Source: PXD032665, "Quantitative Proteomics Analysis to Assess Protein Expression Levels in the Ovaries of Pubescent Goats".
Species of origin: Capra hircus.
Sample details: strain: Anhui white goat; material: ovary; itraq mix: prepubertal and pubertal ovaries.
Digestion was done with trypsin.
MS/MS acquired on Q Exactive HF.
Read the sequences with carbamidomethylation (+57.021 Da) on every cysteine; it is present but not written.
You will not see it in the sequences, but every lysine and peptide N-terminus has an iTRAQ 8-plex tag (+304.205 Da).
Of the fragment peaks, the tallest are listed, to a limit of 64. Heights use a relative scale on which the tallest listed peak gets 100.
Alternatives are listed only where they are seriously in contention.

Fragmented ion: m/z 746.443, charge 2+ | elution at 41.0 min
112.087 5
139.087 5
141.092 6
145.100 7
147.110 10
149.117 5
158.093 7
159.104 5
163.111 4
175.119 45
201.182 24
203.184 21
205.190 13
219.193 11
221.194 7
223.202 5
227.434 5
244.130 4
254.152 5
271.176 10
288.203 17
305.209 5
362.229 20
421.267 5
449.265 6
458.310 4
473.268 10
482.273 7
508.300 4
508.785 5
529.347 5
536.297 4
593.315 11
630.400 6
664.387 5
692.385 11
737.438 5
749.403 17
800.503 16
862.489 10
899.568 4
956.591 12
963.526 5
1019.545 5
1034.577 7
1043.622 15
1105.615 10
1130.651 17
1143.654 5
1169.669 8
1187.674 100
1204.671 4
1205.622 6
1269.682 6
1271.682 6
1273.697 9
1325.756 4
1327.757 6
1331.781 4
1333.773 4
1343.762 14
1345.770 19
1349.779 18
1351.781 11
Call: GSSGVGLTAAVLR
Conf.: almost certain, 99%
Mods: only the fixed ones
Chemical formula: C57[13C]7H114N19[15N]O20
Cleavages seen: 12 of 12
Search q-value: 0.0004
Protein's organism: Capra hircus
Neutral mass: 1490.871 Da
Interpreted peaks: 112.087: imm. R-NH3; 158.093: y1-NH3; 175.119: y1; 244.130: int. SGV; 271.176: y2-NH3; 288.203: y2; 362.229: b1; 421.267: a2; 449.265: b2; 458.310: y4; 508.300: a3; 529.347: y5; 536.297: b3; 593.315: b4; 630.400: y6; 692.385: b5; 737.438: precursor-H2O(2+); 749.403: b6; 800.503: y8; 862.489: b7; 899.568: y9; 956.591: y10; 963.526: b8; 1034.577: b9; 1043.622: y11; 1105.615: b10; 1130.651: y12; 1204.671: b11